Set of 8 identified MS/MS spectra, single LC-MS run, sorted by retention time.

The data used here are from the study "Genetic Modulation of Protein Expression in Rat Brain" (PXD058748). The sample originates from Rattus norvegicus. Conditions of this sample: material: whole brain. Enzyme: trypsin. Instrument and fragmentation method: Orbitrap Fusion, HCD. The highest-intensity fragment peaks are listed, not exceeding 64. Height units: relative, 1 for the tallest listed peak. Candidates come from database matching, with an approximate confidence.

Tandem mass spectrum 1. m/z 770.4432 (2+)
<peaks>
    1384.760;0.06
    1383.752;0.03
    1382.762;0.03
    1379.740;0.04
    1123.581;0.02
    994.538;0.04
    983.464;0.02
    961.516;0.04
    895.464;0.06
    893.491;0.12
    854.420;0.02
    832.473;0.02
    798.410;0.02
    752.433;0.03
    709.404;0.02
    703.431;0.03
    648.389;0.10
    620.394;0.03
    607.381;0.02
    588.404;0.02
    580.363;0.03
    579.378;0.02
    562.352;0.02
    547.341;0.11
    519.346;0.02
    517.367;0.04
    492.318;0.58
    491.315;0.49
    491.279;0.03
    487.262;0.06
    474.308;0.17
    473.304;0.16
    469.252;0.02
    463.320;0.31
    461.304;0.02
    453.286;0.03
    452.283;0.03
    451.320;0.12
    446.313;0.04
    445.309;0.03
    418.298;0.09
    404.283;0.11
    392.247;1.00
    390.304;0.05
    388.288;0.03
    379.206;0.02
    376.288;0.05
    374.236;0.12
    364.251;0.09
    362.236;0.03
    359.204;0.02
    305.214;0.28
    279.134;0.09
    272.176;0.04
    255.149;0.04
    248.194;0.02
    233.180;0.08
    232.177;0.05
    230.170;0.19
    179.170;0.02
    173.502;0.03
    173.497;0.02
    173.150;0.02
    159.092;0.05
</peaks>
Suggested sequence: (tmtpro)-VIADEEQK(tmtpro) (90%)
Error: -5.4 ppm | Share of listed intensity explained: 13% | Bonds covered: 7 of 7 | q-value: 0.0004 | Protein match: Tripartite motif-containing protein 44 (Trim44, Q6QA27)
Fragment matches:
* 305.214 = intact tag
* 376.288 = a1
* 404.283 = b1
* 451.320 = y1
* 517.367 = b2
* 562.352 = y2-NH3
* 579.378 = y2
* 588.404 = b3
* 703.431 = b4
* 832.473 = b5
* 961.516 = b6

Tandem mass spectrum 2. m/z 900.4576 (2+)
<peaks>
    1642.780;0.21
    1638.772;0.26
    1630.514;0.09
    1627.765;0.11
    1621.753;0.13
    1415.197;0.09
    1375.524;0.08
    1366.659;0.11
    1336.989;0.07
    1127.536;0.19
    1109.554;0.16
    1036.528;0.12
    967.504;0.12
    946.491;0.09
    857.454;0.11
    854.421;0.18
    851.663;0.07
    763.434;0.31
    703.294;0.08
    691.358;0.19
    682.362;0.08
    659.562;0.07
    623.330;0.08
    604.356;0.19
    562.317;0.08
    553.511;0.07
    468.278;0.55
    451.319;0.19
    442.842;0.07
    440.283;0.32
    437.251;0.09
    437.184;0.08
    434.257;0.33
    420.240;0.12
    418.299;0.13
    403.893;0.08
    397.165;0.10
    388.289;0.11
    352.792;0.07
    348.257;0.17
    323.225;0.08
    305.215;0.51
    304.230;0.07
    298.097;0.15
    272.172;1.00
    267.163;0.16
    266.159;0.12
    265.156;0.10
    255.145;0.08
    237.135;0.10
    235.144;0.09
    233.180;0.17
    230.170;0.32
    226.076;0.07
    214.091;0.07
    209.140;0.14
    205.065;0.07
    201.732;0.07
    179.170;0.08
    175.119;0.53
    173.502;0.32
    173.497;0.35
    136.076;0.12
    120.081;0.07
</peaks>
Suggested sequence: (tmtpro)-EQEYLC(cam)HVYVR (99%)
Error: +0.5 ppm | Share of listed intensity explained: 27% | Bonds covered: 8 of 10 | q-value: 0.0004 | Protein match: Synaptobrevin homolog YKT6 (Ykt6, Q5EGY4)
Fragment matches:
* 136.076 = immonium Y
* 175.119 = y1
* 305.215 = intact tag
* 397.165 = int. C(cam)HV
* 434.257 = b1
* 437.184 = int. YLC(cam)
* 437.251 = y3
* 562.317 = b2
* 691.358 = b3
* 854.421 = b4
* 946.491 = y7
* 967.504 = b5
* 1109.554 = y8
* 1127.536 = b6
* 1366.659 = y10

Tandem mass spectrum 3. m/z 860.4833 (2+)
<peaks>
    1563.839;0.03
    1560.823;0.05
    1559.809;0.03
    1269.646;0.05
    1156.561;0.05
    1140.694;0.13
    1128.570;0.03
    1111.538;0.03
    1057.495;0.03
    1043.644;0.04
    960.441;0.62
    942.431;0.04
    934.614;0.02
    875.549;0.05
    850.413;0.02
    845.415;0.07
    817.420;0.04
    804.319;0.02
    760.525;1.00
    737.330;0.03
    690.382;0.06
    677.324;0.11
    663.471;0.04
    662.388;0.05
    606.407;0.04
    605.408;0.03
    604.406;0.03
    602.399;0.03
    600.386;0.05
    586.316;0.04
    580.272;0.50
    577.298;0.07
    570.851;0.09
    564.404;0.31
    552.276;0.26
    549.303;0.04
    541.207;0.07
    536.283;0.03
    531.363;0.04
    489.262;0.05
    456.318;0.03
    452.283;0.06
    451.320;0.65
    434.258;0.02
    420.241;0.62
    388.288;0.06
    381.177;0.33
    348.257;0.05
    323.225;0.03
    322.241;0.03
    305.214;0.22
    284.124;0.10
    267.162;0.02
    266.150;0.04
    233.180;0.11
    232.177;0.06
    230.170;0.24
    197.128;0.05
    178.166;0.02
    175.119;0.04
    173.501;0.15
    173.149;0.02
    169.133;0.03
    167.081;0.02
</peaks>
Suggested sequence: (tmtpro)-DC(cam)PPADPVIK(tmtpro) (99%)
Error: -0.1 ppm | Share of listed intensity explained: 76% | Bonds covered: 8 of 9 | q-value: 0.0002 | Protein match: Glutathione S-transferase theta-1 (Gstt1, Q01579)
Fragment matches:
* 169.133 = int. PV-CO
* 197.128 = int. PV
* 266.150 = int. PPA
* 284.124 = int. PAD
* 305.214 = intact tag
* 381.177 = int. PPAD
* 420.241 = b1
* 451.320 = y1
* 552.276 = a2
* 564.404 = y2
* 570.851 = y8 2+
* 577.298 = int. PPADPV
* 580.272 = b2
* 663.471 = y3
* 677.324 = b3
* 760.525 = y4
* 817.420 = a5
* 845.415 = b5
* 875.549 = y5
* 942.431 = b6-H2O
* 960.441 = b6
* 1043.644 = y7
* 1057.495 = b7
* 1128.570 = a8
* 1140.694 = y8
* 1156.561 = b8
* 1269.646 = b9

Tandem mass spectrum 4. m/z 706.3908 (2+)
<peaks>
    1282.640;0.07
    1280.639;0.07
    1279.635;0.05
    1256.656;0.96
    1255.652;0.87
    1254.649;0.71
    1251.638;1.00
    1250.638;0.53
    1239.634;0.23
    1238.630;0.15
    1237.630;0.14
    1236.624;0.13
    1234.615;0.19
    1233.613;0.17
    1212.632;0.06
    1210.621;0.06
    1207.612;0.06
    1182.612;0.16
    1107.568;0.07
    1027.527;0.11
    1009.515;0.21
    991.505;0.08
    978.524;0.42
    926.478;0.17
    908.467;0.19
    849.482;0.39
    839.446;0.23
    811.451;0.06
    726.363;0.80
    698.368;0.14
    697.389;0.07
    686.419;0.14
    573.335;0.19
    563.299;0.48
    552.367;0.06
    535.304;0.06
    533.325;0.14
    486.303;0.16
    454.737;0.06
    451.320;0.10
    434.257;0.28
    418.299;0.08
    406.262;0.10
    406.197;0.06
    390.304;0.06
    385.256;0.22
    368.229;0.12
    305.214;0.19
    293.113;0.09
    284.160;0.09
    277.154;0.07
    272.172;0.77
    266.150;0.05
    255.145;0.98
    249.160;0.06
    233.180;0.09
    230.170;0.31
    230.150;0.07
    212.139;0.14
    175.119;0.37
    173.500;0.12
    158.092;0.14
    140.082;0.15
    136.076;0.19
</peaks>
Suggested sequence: (tmtpro)-EEYISTLPR (99%)
Error: -0.6 ppm | Share of listed intensity explained: 51% | Bonds covered: 8 of 8 | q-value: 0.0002 | Protein match: Rho GTPase-activating protein 5 (Arhgap5, A6HBI5)
Fragment matches:
* 136.076 = immonium Y
* 158.092 = y1-NH3
* 175.119 = y1
* 249.160 = int. YI-CO
* 255.145 = y2-NH3
* 272.172 = y2
* 277.154 = int. YI
* 293.113 = int. EY
* 305.214 = intact tag
* 368.229 = y3-NH3
* 385.256 = y3
* 406.197 = int. EYI
* 406.262 = a1
* 434.257 = b1
* 486.303 = y4
* 535.304 = a2
* 563.299 = b2
* 573.335 = y5
* 686.419 = y6
* 697.389 = precursor-H2O 2+
* 698.368 = a3
* 726.363 = b3
* 811.451 = a4
* 839.446 = b4
* 849.482 = y7
* 908.467 = b5-H2O
* 926.478 = b5
* 978.524 = y8
* 1009.515 = b6-H2O
* 1027.527 = b6

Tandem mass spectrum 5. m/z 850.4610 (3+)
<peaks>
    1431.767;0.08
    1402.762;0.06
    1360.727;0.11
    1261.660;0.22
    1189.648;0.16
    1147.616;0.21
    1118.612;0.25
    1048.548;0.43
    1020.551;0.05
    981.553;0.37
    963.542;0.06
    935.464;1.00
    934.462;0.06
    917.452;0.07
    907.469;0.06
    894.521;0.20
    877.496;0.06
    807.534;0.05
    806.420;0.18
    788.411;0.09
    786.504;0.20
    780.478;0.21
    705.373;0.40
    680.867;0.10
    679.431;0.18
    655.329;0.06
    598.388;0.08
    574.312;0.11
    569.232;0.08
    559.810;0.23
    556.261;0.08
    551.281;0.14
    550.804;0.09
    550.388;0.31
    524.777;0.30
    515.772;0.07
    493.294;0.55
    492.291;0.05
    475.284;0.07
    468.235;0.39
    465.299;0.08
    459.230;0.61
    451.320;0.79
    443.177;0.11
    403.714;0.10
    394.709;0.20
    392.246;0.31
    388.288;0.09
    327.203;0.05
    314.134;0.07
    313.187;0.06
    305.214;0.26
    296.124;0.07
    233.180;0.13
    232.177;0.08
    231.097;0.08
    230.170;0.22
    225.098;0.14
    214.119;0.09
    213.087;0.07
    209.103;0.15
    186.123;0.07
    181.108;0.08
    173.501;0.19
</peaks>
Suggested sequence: (tmtpro)-STPDTELVNVAHSNTEVK(tmtpro) (99%)
Error: -0.7 ppm | Share of listed intensity explained: 72% | Bonds covered: 16 of 17 | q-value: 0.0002 | Protein match: Cyclin-dependent kinase 12 (Cdk12, Q3MJK5)
Fragment matches:
* 181.108 = int. AH-CO
* 186.123 = int. VN-CO
* 209.103 = int. AH
* 213.087 = int. PD
* 214.119 = int. VN
* 225.098 = int. HS
* 231.097 = int. TE
* 296.124 = int. TPD-H2O
* 305.214 = intact tag
* 313.187 = int. VNV
* 314.134 = int. TPD
* 327.203 = int. LVN
* 392.246 = b1
* 443.177 = int. PDTE
* 451.320 = y1
* 465.299 = a2
* 475.284 = b2-H2O
* 493.294 = b2
* 550.388 = y2
* 550.804 = y7-H2O 2+
* 556.261 = int. PDTEL
* 559.810 = y7 2+
* 655.329 = int. PDTELV
* 679.431 = y3
* 705.373 = b4
* 780.478 = y4
* 788.411 = b5-H2O
* 806.420 = b5
* 877.496 = y5-NH3
* 894.521 = y5
* 907.469 = a6
* 917.452 = b6-H2O
* 935.464 = b6
* 963.542 = y6-H2O
* 981.553 = y6
* 1020.551 = a7
* 1048.548 = b7
* 1118.612 = y7
* 1147.616 = b8
* 1189.648 = y8
* 1261.660 = b9
* 1360.727 = b10
* 1402.762 = y10
* 1431.767 = b11

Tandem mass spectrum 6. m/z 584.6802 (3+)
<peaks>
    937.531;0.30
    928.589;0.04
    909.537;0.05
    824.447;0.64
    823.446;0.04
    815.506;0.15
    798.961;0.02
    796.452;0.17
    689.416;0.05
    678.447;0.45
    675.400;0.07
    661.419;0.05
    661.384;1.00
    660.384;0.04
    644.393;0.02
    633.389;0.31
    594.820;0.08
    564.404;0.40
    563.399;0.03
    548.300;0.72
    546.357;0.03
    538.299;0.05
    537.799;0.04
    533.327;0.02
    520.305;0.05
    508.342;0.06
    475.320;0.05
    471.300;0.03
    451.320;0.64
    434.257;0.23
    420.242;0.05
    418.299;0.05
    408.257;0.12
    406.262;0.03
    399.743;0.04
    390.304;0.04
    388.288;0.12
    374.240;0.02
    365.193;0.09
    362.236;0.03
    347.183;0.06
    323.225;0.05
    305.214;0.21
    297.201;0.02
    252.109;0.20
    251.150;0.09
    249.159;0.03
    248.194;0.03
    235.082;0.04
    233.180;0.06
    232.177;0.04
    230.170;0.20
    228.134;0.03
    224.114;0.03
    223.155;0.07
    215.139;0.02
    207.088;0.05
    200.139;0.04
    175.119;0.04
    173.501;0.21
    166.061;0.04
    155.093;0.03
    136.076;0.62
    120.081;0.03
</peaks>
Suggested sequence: (tmtpro)-ENLYLHNLK(tmtpro) (99%)
Error: -2.2 ppm | Share of listed intensity explained: 79% | Bonds covered: 8 of 8 | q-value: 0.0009 | Protein match: Transcobalamin-2 (Tcn2, Q9R0D6)
Fragment matches:
* 136.076 = immonium Y
* 200.139 = int. NL-CO
* 223.155 = int. LH-CO
* 224.114 = int. HN-CO
* 228.134 = int. NL
* 251.150 = int. LH
* 252.109 = int. HN
* 305.214 = intact tag
* 365.193 = int. LHN
* 399.743 = y4-NH3 2+
* 406.262 = a1
* 408.257 = y4 2+
* 434.257 = b1
* 451.320 = y1
* 520.305 = a2
* 537.799 = b6 2+
* 548.300 = b2
* 564.404 = y2
* 594.820 = b7 2+
* 633.389 = a3
* 661.384 = b3
* 661.419 = y3-NH3
* 678.447 = y3
* 796.452 = a4
* 815.506 = y4
* 824.447 = b4
* 909.537 = a5
* 928.589 = y5
* 937.531 = b5

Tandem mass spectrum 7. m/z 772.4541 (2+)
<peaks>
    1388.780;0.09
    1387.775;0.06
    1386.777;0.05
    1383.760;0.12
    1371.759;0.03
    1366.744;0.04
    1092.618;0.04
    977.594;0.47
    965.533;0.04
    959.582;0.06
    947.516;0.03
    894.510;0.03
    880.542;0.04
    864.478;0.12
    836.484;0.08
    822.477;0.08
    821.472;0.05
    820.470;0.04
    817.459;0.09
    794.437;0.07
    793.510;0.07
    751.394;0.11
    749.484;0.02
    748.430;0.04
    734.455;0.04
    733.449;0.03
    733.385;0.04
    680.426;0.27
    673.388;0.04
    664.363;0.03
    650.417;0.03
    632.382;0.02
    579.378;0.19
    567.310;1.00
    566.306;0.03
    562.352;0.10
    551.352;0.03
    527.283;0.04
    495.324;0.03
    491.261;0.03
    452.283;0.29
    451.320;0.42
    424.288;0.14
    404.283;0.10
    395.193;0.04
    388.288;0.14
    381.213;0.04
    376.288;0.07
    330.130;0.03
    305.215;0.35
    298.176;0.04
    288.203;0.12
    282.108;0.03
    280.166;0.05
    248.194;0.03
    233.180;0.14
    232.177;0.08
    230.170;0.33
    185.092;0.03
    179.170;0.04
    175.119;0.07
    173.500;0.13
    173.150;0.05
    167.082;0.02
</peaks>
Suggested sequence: (tmtpro)-FDPSLTQK(tmtpro) (99%)
Error: +2.2 ppm | Share of listed intensity explained: 62% | Bonds covered: 7 of 7 | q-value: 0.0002 | Protein match: Serpin family F member 2 (Serpinf2, A0A8I6AQI7)
Fragment matches:
* 167.082 = int. PS-H2O
* 185.092 = int. PS
* 280.166 = int. PSL-H2O
* 298.176 = int. PSL
* 305.215 = intact tag
* 424.288 = a1
* 451.320 = y1
* 452.283 = b1
* 527.283 = int. PSLTQ
* 562.352 = y2-NH3
* 567.310 = b2
* 579.378 = y2
* 664.363 = b3
* 680.426 = y3
* 733.385 = b4-H2O
* 751.394 = b4
* 793.510 = y4
* 836.484 = a5
* 864.478 = b5
* 880.542 = y5
* 947.516 = b6-H2O
* 959.582 = y6-H2O
* 965.533 = b6
* 977.594 = y6
* 1092.618 = y7

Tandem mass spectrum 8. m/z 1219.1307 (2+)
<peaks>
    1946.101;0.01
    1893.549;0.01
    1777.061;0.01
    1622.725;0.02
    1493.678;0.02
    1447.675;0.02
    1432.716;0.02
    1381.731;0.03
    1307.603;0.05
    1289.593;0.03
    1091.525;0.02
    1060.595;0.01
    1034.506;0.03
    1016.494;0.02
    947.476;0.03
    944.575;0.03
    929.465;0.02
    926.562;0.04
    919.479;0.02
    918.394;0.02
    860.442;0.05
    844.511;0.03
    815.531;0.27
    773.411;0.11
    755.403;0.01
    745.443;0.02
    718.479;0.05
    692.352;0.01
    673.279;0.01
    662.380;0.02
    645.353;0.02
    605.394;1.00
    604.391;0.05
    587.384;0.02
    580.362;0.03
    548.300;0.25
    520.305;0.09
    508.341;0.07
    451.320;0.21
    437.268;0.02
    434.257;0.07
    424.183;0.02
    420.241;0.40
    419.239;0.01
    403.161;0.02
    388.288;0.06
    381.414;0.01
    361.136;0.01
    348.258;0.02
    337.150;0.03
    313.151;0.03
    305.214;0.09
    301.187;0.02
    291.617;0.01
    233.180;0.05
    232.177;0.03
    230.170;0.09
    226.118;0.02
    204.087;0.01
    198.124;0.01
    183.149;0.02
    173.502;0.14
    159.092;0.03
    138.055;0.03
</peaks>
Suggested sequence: (tmtpro)-DQPQSSSGESWEPLPGK(tmtpro) (99%)
Error: +2.1 ppm | Share of listed intensity explained: 76% | Bonds covered: 15 of 16 | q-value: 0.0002 | Protein match: RING-type E3 ubiquitin transferase (Pja1, A0A8I6AEG5)
Fragment matches:
* 159.092 = immonium W
* 198.124 = int. QP-CO
* 226.118 = int. QP
* 305.214 = intact tag
* 313.151 = int. PQS
* 361.136 = int. SSGE
* 403.161 = int. ESW
* 420.241 = b1
* 451.320 = y1
* 508.341 = y2
* 520.305 = a2
* 548.300 = b2
* 587.384 = y3-H2O
* 605.394 = y3
* 645.353 = b3
* 718.479 = y4
* 755.403 = b4-H2O
* 773.411 = b4
* 815.531 = y5
* 860.442 = b5
* 919.479 = a6
* 926.562 = y6-H2O
* 929.465 = b6-H2O
* 944.575 = y6
* 947.476 = b6
* 1016.494 = b7-H2O
* 1034.506 = b7
* 1091.525 = b8
* 1289.593 = b10-H2O
* 1307.603 = b10
* 1493.678 = b11
* 1622.725 = b12